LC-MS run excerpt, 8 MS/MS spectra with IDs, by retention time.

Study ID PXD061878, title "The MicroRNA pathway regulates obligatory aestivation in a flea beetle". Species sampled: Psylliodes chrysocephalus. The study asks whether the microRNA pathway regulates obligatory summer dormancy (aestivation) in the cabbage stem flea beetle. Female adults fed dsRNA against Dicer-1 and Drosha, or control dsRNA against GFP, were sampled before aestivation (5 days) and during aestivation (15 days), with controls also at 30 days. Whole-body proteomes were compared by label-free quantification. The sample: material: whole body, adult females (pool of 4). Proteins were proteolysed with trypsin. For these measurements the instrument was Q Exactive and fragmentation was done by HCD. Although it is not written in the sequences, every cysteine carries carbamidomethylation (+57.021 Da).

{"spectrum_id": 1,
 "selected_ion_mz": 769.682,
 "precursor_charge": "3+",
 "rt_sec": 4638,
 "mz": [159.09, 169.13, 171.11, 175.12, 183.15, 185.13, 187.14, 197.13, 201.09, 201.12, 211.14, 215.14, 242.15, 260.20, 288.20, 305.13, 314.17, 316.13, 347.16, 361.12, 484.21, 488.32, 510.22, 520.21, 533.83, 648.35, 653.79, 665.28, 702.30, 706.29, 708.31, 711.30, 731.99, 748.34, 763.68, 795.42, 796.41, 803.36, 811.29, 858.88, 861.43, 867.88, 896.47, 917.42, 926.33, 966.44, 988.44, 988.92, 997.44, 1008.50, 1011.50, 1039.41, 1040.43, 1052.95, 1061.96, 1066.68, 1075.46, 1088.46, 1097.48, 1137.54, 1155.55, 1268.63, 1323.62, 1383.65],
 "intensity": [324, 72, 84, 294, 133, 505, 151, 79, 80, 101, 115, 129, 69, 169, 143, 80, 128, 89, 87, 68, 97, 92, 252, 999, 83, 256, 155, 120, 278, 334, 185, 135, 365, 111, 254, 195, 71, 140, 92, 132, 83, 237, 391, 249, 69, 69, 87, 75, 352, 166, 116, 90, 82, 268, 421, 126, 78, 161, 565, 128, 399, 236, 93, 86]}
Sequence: IAECVEAIDIGSDTFCSLIR with a calcium ion in place of two protons (+37.947 Da) (unlocalised)
Conf.: 90%
Source protein: Uncharacterized protein (PSYICH_LOCUS2493, A0A9P0CHA6) | Protein positions: 75-94
Explained peaks:
  175.12 y1
  288.20 y2
  488.32 y4
  648.35 y5
  795.42 y6
  896.47 y7
  1011.50 y8
  1155.55 y10
  1268.63 y11
  711.30 y12++
  803.36 y14++
  867.88 y15++
  917.42 y16++
  997.44 y17++
  1061.96 y18++
  708.31 y18+++
  1097.48 y19++
  731.99 y19+++
  185.13 b2
  314.17 b3
  702.30 b6
  1039.41 b9
  1137.54 y10-H2O
  858.88 y15-H2O++
  988.44 y17-H2O++
  988.92 y17-NH3++
  1052.95 y18-H2O++
  1088.46 y19-H2O++
  763.68 parent-H2O+++
  171.11 int. IG
  201.09 int. AE
  201.12 int. SL
  361.12 int. AEC

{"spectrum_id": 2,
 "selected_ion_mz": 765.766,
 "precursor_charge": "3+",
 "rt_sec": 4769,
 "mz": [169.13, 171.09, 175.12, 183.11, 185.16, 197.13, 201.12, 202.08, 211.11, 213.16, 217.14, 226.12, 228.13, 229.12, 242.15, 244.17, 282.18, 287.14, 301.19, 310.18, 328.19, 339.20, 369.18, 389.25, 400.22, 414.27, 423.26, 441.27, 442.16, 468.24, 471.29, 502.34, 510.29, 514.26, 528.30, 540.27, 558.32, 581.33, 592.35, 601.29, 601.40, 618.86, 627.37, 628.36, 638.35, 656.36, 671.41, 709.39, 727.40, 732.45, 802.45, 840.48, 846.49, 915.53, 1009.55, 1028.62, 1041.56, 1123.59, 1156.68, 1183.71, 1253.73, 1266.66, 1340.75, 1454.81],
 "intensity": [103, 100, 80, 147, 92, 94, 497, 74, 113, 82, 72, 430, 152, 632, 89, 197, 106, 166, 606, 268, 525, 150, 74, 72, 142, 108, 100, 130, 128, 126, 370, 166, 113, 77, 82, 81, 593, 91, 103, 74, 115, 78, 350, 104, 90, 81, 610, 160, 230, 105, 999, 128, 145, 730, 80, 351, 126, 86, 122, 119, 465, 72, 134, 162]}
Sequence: EVVLSAGAINSPQLLMLSGIGPK selected as M+1
Conf.: 99%
Modifications: none | Elemental formula: C102H176N26O31S | Calculated monoisotopic mass: 2293.2716 Da | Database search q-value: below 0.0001 | Source protein: Glucose-methanol-choline oxidoreductase N-terminal domain-containing protein (PSYICH_LOCUS8905, A0A9P0CX51) | Protein positions: 303-325
Explained peaks:
  244.17 y2
  301.19 y3
  414.27 y4
  471.29 y5
  558.32 y6
  671.41 y7
  802.45 y8
  915.53 y9
  1028.62 y10
  1156.68 y11
  1253.73 y12
  627.37 y12++
  1340.75 y13
  1454.81 y14
  229.12 b2
  328.19 b3
  441.27 b4
  528.30 b5
  656.36 b7
  727.40 b8
  840.48 b9
  1041.56 b11
  1266.66 b13
  618.86 y12-NH3++
  211.11 b2-H2O
  310.18 b3-H2O
  423.26 b4-H2O
  510.29 b5-H2O
  581.33 b6-H2O
  638.35 b7-H2O
  709.39 b8-H2O
  201.12 a2
  628.36 a7
  185.16 int. VL-CO
  202.08 int. NS
  213.16 int. VL
  226.12 int. PQ
  228.13 int. IN
  242.15 int. QL
  287.14 int. SAGA
  339.20 int. PQL

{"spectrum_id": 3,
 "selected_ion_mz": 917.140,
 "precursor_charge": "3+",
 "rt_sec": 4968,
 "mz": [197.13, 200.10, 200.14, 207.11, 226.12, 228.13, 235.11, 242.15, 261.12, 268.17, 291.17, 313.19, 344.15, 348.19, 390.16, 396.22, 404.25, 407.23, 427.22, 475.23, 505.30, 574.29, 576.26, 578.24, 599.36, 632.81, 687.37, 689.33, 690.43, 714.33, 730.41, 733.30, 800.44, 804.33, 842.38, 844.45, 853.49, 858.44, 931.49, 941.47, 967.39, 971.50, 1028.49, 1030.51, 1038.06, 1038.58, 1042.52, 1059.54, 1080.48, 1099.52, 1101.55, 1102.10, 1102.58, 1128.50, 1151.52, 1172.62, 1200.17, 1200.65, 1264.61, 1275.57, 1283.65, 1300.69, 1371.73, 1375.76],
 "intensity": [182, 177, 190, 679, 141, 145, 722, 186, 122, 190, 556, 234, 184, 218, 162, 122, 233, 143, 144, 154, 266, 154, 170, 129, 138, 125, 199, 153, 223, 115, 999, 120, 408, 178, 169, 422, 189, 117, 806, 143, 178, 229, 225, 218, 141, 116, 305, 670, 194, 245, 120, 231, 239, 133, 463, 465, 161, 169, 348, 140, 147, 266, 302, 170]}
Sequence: AYLDDPEYLALLAQLQSNPQTLGSK selected as M+1
Conf.: 99%
Modifications: none | Elemental formula: C123H194N30O41 | Calculated monoisotopic mass: 2747.4018 Da | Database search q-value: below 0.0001 | Source protein: Stress-induced-phosphoprotein 1 (PSYICH_LOCUS12212, A0A9P0D9B6) | Protein positions: 147-171
Explained peaks:
  291.17 y3
  404.25 y4
  505.30 y5
  730.41 y7
  844.45 y8
  931.49 y9
  1059.54 y10
  1172.62 y11
  1300.69 y12
  1371.73 y13
  235.11 b2
  348.19 b3
  804.33 b7
  1080.48 b9
  1151.52 b10
  1264.61 b11
  1042.52 y10-NH3
  1283.65 y12-NH3
  207.11 a2
  200.10 int. AQ
  226.12 int. PQ
  242.15 int. QL
  313.19 int. LAQ
  344.15 int. LDD
  390.16 int. PEY
  574.29 int. PEYLA
  687.37 int. PEYLAL

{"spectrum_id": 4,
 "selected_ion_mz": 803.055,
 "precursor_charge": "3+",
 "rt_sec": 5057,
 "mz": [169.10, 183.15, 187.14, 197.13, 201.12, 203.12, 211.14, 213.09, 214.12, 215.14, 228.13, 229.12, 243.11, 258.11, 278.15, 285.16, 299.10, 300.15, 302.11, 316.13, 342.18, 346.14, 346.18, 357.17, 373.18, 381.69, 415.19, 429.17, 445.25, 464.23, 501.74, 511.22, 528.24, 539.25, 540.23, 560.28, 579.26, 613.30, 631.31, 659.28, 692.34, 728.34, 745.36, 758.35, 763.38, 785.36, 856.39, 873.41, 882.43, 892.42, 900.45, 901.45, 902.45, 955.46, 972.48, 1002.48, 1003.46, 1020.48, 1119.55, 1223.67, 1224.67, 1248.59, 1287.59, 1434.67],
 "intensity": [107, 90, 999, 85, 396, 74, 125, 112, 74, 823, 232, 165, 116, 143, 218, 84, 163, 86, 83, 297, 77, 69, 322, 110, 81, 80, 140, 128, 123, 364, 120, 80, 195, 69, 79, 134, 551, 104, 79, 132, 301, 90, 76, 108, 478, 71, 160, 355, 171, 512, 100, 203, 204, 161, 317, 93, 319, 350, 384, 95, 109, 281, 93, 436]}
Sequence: TLMVDANQVWEVQEAIDWMK selected as M+1
Conf.: 99%
Modifications: none | Elemental formula: C107H164N26O33S2 | Calculated monoisotopic mass: 2405.1396 Da | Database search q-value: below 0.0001 | Source protein: Mitochondrial enolase superfamily member 1 (PSYICH_LOCUS1405, A0A9P0G2T3) | Protein positions: 346-365
Explained peaks:
  278.15 y2
  464.23 y3
  579.26 y4
  692.34 y5
  763.38 y6
  892.42 y7
  1020.48 y8
  1119.55 y9
  1248.59 y10
  1434.67 y11
  215.14 b2
  346.18 b3
  445.25 b4
  560.28 b5
  631.31 b6
  745.36 b7
  873.41 b8
  972.48 b9
  1287.59 b11
  1002.48 y8-H2O
  1003.46 y8-NH3
  501.74 y8-H2O++
  197.13 b2-H2O
  613.30 b6-H2O
  856.39 b8-NH3
  955.46 b9-NH3
  187.14 a2
  201.12 int. EV-CO
  228.13 int. QV
  229.12 int. EV
  243.11 int. NQ
  258.11 int. QE
  300.15 int. AID
  302.11 int. DW
  316.13 int. WE
  342.18 int. NQV
  346.14 int. MVD
  357.17 int. EVQ
  429.17 int. DANQ

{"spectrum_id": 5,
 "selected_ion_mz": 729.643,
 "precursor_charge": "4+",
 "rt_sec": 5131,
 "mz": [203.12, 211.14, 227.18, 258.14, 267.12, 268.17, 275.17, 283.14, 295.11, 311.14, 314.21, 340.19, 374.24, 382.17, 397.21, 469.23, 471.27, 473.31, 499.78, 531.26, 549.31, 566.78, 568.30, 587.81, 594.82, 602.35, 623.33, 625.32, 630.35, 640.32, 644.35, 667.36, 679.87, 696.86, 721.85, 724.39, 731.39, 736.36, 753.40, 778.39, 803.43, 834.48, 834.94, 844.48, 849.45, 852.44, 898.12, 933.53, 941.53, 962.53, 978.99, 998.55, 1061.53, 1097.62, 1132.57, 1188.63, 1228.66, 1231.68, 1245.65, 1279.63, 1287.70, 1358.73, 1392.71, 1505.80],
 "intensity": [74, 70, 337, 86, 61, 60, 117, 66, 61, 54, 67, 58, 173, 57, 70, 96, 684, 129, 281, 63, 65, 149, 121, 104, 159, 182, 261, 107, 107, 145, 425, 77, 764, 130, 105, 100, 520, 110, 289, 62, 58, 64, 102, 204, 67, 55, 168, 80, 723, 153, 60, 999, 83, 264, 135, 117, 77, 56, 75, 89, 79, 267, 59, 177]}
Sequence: ILAGELDHLPEVAFYM[Oxidation]VGPIEEVVQK selected as M+3
Conf.: 90%
Modifications: oxidation on M16 | Elemental formula: C134H210N30O40S | Calculated monoisotopic mass: 2911.5041 Da | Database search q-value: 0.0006 | Source protein: ATP synthase subunit beta (PSYICH_LOCUS10510, A0A9P0GE64) | Protein positions: 484-509
Explained peaks:
  275.17 y2
  374.24 y3
  473.31 y4
  602.35 y5
  731.39 y6
  844.48 y7
  941.53 y8
  471.27 y8++
  998.55 y9
  499.78 y9++
  1097.62 y10
  549.31 y10++
  227.18 b2
  849.45 b8
  962.53 b9
  1188.63 b11
  594.82 b11++
  1287.70 b12
  644.35 b12++
  1358.73 b13
  679.87 b13++
  1505.80 b14
  753.40 b14++
  834.94 b15++
  258.14 y2-NH3
  724.39 parent-H2O++++
  211.14 int. LP
  268.17 int. GPI
  283.14 int. FY-CO
  311.14 int. FY
  340.19 int. LPE
  382.17 int. AFY
  397.21 int. PEVA
  469.23 int. PIEE
  568.30 int. PIEEV
  667.36 int. PIEEVV

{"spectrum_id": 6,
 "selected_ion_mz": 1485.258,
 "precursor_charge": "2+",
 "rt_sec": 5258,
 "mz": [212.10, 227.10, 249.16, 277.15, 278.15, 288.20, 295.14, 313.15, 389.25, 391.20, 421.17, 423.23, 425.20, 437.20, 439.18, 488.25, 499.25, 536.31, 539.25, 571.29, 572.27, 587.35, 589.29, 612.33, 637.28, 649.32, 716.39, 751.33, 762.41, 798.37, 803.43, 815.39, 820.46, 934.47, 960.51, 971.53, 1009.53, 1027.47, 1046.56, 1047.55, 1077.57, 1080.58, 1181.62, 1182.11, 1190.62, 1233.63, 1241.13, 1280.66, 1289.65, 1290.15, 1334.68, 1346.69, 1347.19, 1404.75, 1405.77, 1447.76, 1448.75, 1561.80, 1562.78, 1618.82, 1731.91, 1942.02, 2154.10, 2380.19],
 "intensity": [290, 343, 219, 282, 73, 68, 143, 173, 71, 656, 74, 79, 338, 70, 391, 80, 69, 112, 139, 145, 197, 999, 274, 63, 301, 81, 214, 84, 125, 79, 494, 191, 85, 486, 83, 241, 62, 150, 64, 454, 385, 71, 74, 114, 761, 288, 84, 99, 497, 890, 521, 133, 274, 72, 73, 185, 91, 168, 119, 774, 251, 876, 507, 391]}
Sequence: YLNPTPEPDPLLGNITWLMSEPTTLR selected as M+1
Conf.: 99%
Modifications: none | Elemental formula: C135H210N32O41S | Calculated monoisotopic mass: 2967.5052 Da | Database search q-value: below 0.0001 | Source protein: Carboxylic ester hydrolase (PSYICH_LOCUS13984, A0A9P0D9K3) | Protein positions: 482-507
Explained peaks:
  288.20 y2
  389.25 y3
  587.35 y5
  716.39 y6
  803.43 y7
  934.47 y8
  1047.55 y9
  1233.63 y10
  1334.68 y11
  1447.76 y12
  1561.80 y13
  1618.82 y14
  1731.91 y15
  971.53 y17++
  1077.57 y19++
  1190.62 y21++
  1241.13 y22++
  1289.65 y23++
  1346.69 y24++
  277.15 b2
  391.20 b3
  488.25 b4
  589.29 b5
  815.39 b7
  1027.47 b9
  1182.11 y21-NH3++
  1280.66 y23-H2O++
  571.29 b5-H2O
  572.27 b5-NH3
  798.37 b7-NH3
  249.16 a2
  212.10 int. NP
  227.10 int. PE
  295.14 int. NPT-H2O
  313.15 int. NPT
  423.23 int. PDPL
  425.20 int. PTPE
  439.18 int. PEPD
  536.31 int. PDPLL
  637.28 int. PTPEPD
  649.32 int. PEPDPL
  1290.15 y23++ iso1
  1347.19 y24++ iso1

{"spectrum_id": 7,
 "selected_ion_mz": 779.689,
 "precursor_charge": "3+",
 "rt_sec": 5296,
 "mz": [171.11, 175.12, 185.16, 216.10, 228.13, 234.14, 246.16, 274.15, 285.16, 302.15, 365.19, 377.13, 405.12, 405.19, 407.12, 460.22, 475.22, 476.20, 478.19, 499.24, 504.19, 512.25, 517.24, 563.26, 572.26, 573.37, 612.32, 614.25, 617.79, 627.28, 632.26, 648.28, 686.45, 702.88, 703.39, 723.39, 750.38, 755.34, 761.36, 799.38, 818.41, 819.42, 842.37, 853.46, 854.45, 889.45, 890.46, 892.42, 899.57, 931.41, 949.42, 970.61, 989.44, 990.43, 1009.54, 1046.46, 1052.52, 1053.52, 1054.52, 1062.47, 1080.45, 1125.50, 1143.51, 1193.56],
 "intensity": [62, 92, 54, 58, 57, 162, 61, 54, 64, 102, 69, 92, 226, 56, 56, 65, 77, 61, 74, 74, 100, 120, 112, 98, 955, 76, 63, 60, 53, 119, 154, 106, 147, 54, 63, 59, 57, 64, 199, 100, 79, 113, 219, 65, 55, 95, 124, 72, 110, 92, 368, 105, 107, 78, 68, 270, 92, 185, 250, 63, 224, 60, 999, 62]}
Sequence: MGPFSQIMGMIPGFSQDFMSK selected as M+1
Conf.: 99%
Modifications: none | Elemental formula: C104H158N24O29S4 | Calculated monoisotopic mass: 2335.0509 Da | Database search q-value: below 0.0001 | Source protein: Signal recognition particle 54 kDa protein (PSYICH_LOCUS643, A0A9P0G3W6) | Protein positions: 342-362
Explained peaks:
  234.14 y2
  365.19 y3
  512.25 y4
  627.28 y5
  755.34 y6
  842.37 y7
  989.44 y8
  1046.46 y9
  1143.51 y10
  572.26 y10++
  648.28 b6
  761.36 b7
  949.42 b9
  1193.56 b11
  1125.50 y10-H2O
  563.26 y10-H2O++
  931.41 b9-H2O
  216.10 int. SQ
  302.15 int. GPF
  460.22 int. PFSQ
  478.19 int. FSQD
  517.24 int. PGFSQ
  632.26 int. PGFSQD

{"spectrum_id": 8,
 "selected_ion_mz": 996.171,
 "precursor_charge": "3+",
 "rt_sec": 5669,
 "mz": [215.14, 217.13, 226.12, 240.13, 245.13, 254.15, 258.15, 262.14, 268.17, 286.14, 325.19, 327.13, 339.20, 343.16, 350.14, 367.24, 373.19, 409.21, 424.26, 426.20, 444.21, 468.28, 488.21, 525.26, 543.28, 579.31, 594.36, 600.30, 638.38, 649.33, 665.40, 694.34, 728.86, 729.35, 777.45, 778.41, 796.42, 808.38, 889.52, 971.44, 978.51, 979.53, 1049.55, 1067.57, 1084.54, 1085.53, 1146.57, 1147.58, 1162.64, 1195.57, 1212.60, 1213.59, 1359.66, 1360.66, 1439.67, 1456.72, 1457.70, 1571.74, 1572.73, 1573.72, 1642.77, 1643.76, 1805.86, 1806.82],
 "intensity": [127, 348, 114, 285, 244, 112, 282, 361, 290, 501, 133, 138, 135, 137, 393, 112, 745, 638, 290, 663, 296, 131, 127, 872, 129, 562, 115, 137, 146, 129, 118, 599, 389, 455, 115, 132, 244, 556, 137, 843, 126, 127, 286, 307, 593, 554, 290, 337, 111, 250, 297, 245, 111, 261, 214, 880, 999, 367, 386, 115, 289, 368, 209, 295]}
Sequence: DAVGTVGPVSIAIYADPFQLYNDGIFDK selected as M+1
Conf.: 99%
Modifications: none | Elemental formula: C138H205N31O43 | Calculated monoisotopic mass: 2984.4808 Da | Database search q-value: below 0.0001 | Source protein: Uncharacterized protein (PSYICH_LOCUS10087, A0A9P0GHP2) | Protein positions: 228-255
Explained peaks:
  262.14 y2
  409.21 y3
  579.31 y5
  694.34 y6
  808.38 y7
  971.44 y8
  1084.54 y9
  1212.60 y10
  1359.66 y11
  1456.72 y12
  728.86 y12++
  1571.74 y13
  1642.77 y14
  1805.86 y15
  286.14 b3
  343.16 b4
  444.21 b5
  543.28 b6
  600.30 b7
  796.42 b9
  1067.57 b12
  1195.57 y10-NH3
  1439.67 y12-NH3
  1213.59 y22-NH3++
  426.20 b5-H2O
  525.26 b6-H2O
  778.41 b9-H2O
  978.51 b11-H2O
  1049.55 b12-H2O
  1162.64 b13-H2O
  258.15 a3
  217.13 int. PF-CO
  245.13 int. PF
  254.15 int. VGP
  350.14 int. YAD
  373.19 int. PFQ
  468.28 int. PVSIA
  488.21 int. DPFQ
  649.33 int. PFQLY
  729.35 y12++ iso1
  1360.66 y11 iso1
  1572.73 y13 iso1
  1643.76 y14 iso1